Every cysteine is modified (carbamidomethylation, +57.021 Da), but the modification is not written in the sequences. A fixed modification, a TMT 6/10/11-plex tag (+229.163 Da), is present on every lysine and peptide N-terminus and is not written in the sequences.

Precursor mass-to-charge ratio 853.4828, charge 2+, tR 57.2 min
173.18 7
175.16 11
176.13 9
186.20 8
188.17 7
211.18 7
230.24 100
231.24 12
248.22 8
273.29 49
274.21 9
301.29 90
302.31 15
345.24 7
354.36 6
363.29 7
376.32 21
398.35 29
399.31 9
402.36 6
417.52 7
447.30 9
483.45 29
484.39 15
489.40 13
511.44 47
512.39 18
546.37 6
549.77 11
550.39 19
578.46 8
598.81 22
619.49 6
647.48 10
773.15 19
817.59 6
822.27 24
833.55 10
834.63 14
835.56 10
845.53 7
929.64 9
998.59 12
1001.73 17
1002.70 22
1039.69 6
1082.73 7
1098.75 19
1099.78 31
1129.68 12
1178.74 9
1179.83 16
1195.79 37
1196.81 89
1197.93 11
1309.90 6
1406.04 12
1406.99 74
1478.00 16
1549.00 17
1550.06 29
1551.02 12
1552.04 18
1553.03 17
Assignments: 175.16 y(1) +R, 833.55 y(7), 417.52 y(7)(2+), 1001.73 y(9) +PA, 1098.75 y(10) +P, 1195.79 y(11) +P, 301.29 b(1) +A, 398.35 b(2) +P, 511.44 b(3) +L, 1178.74 y(11)-NH3, 1039.69 b(9)-H2O, 273.29 a(1), 483.45 a(3), 399.31 b(2) 13C, 512.39 b(3) 13C
Potential peptides: {"APLPPPAPSQFQAR": "almost certain"}
Monoisotopic mass: 1704.9514 Da
Precursor error: -0.2 ppm
Matched intensity: 32%
Bond coverage: 7 of 13
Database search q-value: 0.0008
Protein: Neurosecretory protein VGF (VGF, O15240)
Location: 221-234
Organism: Homo sapiens
Neutral mass: 1704.951 Da

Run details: The sample was prepared from Homo sapiens. The proteins underwent trypsin digestion. Acquisition: HCD on Orbitrap Fusion. MS2 resolution: low (0.5 m/z tolerance).